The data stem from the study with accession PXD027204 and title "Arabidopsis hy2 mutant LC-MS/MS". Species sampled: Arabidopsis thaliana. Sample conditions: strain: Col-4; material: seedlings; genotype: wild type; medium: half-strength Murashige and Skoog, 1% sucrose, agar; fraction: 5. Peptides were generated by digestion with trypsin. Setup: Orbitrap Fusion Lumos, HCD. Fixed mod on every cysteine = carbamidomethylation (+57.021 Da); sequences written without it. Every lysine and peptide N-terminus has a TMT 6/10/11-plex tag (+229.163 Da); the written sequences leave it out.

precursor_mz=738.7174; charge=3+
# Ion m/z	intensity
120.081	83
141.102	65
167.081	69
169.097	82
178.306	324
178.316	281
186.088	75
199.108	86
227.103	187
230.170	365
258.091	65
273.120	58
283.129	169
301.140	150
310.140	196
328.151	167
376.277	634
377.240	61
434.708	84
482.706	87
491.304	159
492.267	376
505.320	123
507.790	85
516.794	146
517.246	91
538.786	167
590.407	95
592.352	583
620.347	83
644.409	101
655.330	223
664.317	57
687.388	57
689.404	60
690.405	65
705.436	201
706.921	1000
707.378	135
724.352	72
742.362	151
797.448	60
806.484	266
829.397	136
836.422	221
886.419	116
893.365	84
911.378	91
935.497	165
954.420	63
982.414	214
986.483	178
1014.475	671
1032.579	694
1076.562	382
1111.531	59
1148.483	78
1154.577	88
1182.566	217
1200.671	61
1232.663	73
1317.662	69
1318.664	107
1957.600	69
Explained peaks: [(376.277, "y1"), (491.304, "y2"), (592.352, "y3"), (705.436, "y4"), (806.484, "y5"), (1032.579, "y7"), (516.794, "y7^2"), (1200.671, "y9"), (377.240, "b1"), (492.267, "b2"), (655.330, "b3"), (742.362, "b4"), (829.397, "b5"), (886.419, "b6"), (1014.475, "b7"), (1111.531, "b8"), (1182.566, "b9"), (507.790, "y7-18^2"), (724.352, "b4-18"), (986.483, "a7"), (1154.577, "a9"), (141.102, "PA-28 internal"), (169.097, "PA internal"), (186.088, "GQ internal"), (199.108, "PE-28 internal"), (227.103, "PE internal"), (273.120, "SGQ internal"), (310.140, "PET-18 internal"), (328.151, "PET internal"), (120.081, "imm F"), (230.170, "intact tag")]
Candidate peptides:
#1 FN[Deamidated]YSSGQPAPETITDK (99%)
Mass error: +2.1 ppm; Stretches of unproven order: P10-E11